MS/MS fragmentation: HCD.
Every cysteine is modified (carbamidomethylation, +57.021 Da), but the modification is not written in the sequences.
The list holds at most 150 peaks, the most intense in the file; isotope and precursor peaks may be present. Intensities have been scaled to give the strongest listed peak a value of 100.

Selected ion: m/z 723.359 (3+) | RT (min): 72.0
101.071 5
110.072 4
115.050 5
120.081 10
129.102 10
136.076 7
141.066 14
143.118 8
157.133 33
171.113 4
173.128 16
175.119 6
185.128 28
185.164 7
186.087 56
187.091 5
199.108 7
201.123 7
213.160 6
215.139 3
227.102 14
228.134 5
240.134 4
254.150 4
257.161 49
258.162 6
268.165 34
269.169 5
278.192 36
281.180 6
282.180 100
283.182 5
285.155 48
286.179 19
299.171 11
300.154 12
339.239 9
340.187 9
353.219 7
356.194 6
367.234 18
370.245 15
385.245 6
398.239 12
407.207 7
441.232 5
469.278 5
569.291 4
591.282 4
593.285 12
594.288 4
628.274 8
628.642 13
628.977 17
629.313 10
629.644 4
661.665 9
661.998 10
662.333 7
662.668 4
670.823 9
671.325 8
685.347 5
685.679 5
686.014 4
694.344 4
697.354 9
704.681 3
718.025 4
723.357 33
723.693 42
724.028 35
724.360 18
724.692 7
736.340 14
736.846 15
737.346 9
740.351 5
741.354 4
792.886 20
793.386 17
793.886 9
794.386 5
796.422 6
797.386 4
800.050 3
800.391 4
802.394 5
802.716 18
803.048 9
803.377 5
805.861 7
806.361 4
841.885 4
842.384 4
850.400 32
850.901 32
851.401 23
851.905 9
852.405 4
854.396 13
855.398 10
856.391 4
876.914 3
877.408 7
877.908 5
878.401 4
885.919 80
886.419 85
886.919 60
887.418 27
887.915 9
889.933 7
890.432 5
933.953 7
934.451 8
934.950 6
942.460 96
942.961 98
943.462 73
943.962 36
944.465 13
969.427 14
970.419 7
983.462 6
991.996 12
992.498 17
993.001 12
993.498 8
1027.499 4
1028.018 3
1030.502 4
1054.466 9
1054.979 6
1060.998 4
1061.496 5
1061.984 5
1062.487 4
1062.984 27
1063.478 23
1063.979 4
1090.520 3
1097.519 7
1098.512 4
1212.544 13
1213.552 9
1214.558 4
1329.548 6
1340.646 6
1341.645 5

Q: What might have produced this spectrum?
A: GGAVLADIMKDKDNFWMTR (prob. 99%)

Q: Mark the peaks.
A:
| m/z | ion |
|---|---|
| 115.050 | b2 |
| 120.081 | Imm-F |
| 143.118 | int AV-28 |
| 157.133 | int LA-28 |
| 171.113 | int AV |
| 175.119 | y1 |
| 185.128 | int LA |
| 185.164 | int VL-28 |
| 186.087 | b3 |
| 187.091 | b3 isotope |
| 213.160 | int VL |
| 228.134 | int GAV |
| 257.161 | a4 |
| 258.162 | a4 isotope |
| 285.155 | b4 |
| 300.154 | int LAD |
| 370.245 | a5 |
| 398.239 | b5 |
| 407.207 | y3 |
| 469.278 | b6 |
| 593.285 | y4 |
| 594.288 | y4 isotope |
| 661.665 | y16(3+) |
| 661.998 | y16(3+) isotope |
| 662.333 | y16(3+) 2nd isotope |
| 662.668 | y16(3+) 3rd isotope |
| 670.823 | y10(2+) |
| 671.325 | y10(2+) isotope |
| 685.347 | y17(3+) |
| 685.679 | y17(3+) isotope |
| 686.014 | y17(3+) 2nd isotope |
| 723.357 | precursor(3+) |
| 723.693 | precursor(3+) isotope |
| 724.028 | precursor(3+) 2nd isotope |
| 724.360 | precursor(3+) 3rd isotope |
| 736.340 | y11(2+) |
| 736.846 | y11(2+) isotope |
| 737.346 | y11(2+) 2nd isotope |
| 740.351 | y5 |
| 741.354 | y5 isotope |
| 792.886 | y12(2+) |
| 793.386 | y12(2+) isotope |
| 793.886 | y12(2+) 2nd isotope |
| 794.386 | y12(2+) 3rd isotope |
| 841.885 | y13-17(2+) |
| 842.384 | y13-17(2+) isotope |
| 850.400 | y13(2+) |
| 850.901 | y13(2+) isotope |
| 851.401 | y13(2+) 2nd isotope |
| 851.905 | y13(2+) 3rd isotope |
| 854.396 | y6 |
| 855.398 | y6 isotope |
| 876.914 | y14-18(2+) |
| 877.408 | y14-17(2+) |
| 877.908 | y14-17(2+) isotope |
| 885.919 | y14(2+) |
| 886.419 | y14(2+) isotope |
| 886.919 | y14(2+) 2nd isotope |
| 887.418 | y14(2+) 3rd isotope |
| 933.953 | y15-17(2+) |
| 934.451 | y15-17(2+) isotope |
| 934.950 | y15-17(2+) 2nd isotope |
| 942.460 | y15(2+) |
| 942.961 | y15(2+) isotope |
| 943.462 | y15(2+) 2nd isotope |
| 943.962 | y15(2+) 3rd isotope |
| 969.427 | y7 |
| 991.996 | y16(2+) |
| 992.498 | y16(2+) isotope |
| 993.001 | y16(2+) 2nd isotope |
| 993.498 | y16(2+) 3rd isotope |
| 1097.519 | y8 |
| 1212.544 | y9 |
| 1213.552 | y9 isotope |
| 1214.558 | y9 2nd isotope |
| 1340.646 | y10 |
| 1341.645 | y10 isotope |